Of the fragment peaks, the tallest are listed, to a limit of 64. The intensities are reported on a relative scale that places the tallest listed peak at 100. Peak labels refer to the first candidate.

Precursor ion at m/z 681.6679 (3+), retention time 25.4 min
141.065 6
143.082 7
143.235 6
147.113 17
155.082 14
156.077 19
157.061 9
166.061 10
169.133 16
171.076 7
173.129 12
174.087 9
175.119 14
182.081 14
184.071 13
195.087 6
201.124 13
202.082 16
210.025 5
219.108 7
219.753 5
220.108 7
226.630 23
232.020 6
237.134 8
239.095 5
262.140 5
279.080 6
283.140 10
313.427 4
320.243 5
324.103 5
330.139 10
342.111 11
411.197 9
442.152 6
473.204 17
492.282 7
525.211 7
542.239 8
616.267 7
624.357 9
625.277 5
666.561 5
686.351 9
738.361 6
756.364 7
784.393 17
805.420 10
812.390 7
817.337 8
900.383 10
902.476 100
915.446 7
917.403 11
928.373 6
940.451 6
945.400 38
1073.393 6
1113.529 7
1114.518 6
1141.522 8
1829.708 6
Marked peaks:
147.113 y1 +K
492.282 y4 +MTL
805.420 y7 +GQQ
902.476 y8 +P
202.082 b2 +(cam)-SG
330.139 b3 +Q
817.337 b7
945.400 b8 +Q
473.204 b8++
1141.522 b10 +PV
184.071 b2-H2O
928.373 b8-NH3
174.087 a2
917.403 a8
1113.529 a10
283.140 internal PGQ
411.197 internal PGQQ
542.239 internal PGQQM
Top hit: (cam)-SGQSEDRQPVPGQQMTLK
Probability: 40%

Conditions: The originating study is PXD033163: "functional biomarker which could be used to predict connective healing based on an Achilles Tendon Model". Sample organism: Homo sapiens. Experimental condition: material: Achilles tendon biopsy; clinical group: acute Achilles tendon rupture; method: C18 nanoLC, Q Exactive HF, data-dependent HCD. Proteins were digested with trypsin. Fragmentation mode: HCD.